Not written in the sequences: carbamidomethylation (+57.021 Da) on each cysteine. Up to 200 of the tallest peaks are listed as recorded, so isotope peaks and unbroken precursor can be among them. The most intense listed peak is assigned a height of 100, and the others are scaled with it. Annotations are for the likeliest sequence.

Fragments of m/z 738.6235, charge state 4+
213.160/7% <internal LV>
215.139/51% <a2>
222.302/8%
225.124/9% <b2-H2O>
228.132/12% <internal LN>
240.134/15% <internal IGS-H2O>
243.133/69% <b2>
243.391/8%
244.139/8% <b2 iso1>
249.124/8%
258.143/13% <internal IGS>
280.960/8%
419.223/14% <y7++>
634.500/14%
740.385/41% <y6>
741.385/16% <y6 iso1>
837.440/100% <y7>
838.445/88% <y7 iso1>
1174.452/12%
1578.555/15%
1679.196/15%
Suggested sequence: LEIGSLVEDDFHNFSALNLPPYHPAR
How sure: 0.60
Observed mass: 2950.465 Da

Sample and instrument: The sample: organism: Helicobacter pylori. Proteolysis: trypsin.